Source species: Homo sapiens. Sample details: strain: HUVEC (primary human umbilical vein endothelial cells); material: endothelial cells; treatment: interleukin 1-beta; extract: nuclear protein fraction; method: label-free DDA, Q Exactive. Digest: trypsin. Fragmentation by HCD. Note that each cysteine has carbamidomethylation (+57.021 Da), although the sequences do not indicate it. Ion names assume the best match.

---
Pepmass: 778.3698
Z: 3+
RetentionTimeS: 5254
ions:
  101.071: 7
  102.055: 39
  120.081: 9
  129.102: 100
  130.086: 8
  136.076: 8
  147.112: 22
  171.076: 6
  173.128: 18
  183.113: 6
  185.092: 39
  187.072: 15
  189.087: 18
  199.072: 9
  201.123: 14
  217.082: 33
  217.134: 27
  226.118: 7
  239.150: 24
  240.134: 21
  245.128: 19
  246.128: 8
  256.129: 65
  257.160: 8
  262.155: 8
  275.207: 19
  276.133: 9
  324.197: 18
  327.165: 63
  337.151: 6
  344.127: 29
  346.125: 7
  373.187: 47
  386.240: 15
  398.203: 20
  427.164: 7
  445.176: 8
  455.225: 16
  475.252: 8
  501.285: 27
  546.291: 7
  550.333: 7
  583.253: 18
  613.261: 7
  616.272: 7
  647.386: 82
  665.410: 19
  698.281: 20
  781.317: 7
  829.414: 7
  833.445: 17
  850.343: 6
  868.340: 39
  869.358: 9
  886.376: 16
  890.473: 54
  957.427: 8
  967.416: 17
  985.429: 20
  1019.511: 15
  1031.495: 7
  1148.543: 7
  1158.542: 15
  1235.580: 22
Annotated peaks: 147.112 [y1], 275.207 [y2], 550.333 [y4], 647.386 [y5], 324.197 [y5++], 833.445 [y7], 890.473 [y8], 1019.511 [y9], 1235.580 [y11], 583.253 [b5], 698.281 [b6], 985.429 [b9], 129.102 [y1-H2O], 130.086 [y1-NH3], 386.240 [y3-NH3], 337.151 [b3-H2O], 781.317 [b7-H2O], 868.340 [b8-H2O], 967.416 [b9-H2O], 199.072 [a2], 327.165 [a3], 957.427 [a9], 171.076 [int. TS-H2O], 173.128 [int. LS-CO], 183.113 [int. LS-H2O], 187.072 [int. EG], 189.087 [int. TS], 201.123 [int. LS], 217.082 [int. DT], 217.134 [int. PF-CO], 245.128 [int. PF], 257.160 [int. QK], 276.133 [int. FQ], 344.127 [int. PMD], 346.125 [int. SEE], 373.187 [int. PFQ], 445.176 [int. PMDT], 501.285 [int. PFQK], 101.071 [immonium Q], 102.055 [immonium E], 120.081 [immonium F]
Putative IDs:
1) (pyro)-QDKPMDTSVLSEEGGEPFQKK, probability 99%
Molecular formula: C100H157N25O37S
Calculated monoisotopic mass: 2332.0893 Da
Precursor mass error: -0.7 ppm
Share of listed intensity explained: 73%
Bonds covered: 11 of 20
Species: Homo sapiens
Residues whose order the peaks leave open: Q1-M5, T7-V9, S11-E12, G15-E16, F18-Q19